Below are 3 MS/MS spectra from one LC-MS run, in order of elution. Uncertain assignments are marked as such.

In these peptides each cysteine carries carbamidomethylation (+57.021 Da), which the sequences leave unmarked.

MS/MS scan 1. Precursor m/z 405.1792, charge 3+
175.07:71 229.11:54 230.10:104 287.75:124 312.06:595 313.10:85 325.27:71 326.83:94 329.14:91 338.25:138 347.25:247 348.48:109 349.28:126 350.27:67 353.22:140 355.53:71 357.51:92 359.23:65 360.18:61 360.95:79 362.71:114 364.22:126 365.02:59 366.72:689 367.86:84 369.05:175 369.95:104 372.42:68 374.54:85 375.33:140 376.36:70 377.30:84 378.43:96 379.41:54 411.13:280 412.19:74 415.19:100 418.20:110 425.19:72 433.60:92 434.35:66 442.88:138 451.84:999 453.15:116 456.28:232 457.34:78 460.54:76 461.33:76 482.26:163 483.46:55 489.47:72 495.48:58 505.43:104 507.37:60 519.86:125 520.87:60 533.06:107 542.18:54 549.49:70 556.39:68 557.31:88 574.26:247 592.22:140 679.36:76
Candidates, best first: unknown
Observed mass: 1212.516 Da

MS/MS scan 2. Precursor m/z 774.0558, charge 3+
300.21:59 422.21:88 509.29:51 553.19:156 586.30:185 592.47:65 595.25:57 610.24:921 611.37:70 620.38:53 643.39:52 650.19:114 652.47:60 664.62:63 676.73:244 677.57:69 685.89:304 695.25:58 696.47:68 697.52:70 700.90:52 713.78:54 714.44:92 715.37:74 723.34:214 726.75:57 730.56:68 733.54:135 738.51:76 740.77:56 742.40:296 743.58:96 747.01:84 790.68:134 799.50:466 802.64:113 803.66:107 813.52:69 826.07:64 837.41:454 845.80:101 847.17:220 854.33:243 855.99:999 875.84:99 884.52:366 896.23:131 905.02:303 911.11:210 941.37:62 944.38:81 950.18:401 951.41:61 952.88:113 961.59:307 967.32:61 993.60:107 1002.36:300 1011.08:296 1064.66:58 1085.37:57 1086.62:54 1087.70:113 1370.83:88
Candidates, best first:
* IWVLTGDRQETAINIGMSCR [99%]
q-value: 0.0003
Observed mass: 2319.146 Da
Ion assignments:
mz,ion
300.21,b2
422.21,y3
553.19,y4
610.24,y5
611.37,y5 iso1
650.19,b11²⁺
652.47,b6-H2O
685.89,b12²⁺
723.34,y6
733.54,b13-H2O²⁺
742.40,b13²⁺
790.68,b14-H2O²⁺
799.50,b14²⁺
826.07,y14²⁺
837.41,y7
847.17,b15-H2O²⁺
854.33,y15²⁺
855.99,b15²⁺
884.52,b16²⁺
905.02,y16²⁺
950.18,b17²⁺
961.59,y17²⁺
993.60,b18²⁺
1011.08,y18²⁺
1064.66,b19-H2O²⁺
1370.83,b12

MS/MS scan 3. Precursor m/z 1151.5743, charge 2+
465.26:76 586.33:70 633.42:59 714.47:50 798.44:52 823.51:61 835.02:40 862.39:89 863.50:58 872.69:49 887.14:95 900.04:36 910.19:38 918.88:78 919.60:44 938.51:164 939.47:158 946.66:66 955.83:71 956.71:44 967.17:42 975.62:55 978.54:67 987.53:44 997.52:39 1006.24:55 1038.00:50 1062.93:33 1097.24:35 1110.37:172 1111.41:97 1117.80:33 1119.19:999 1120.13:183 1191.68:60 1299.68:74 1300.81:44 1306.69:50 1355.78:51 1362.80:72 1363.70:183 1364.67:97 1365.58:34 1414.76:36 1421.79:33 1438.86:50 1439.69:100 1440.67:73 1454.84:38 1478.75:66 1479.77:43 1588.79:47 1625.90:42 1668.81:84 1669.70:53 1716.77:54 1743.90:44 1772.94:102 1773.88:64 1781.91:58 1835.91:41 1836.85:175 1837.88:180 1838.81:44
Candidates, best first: no confident match
Observed mass: 2301.134 Da

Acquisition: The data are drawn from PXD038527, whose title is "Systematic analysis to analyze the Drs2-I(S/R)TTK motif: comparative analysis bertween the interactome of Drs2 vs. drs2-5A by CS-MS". The sample was obtained from Saccharomyces cerevisiae. Cryogenic lysis, DSSO crosslinking, GFP-Trap pull-down with stringent urea washes, on-bead reduction, alkylation and trypsin digestion, desalting; nanoLC C18 reversed-phase on LTQ-Orbitrap Velos Pro, positive mode, DDA top-20 CID. Experimental condition: material: cells; treatment: DSSO crosslinking 2.5 mM; extract: GFP-Trap pull-down. The proteins underwent trypsin digestion. Note that the data were acquired on LTQ Orbitrap Velos with CID fragmentation. The fragment scans are low resolution (about ±0.5 m/z).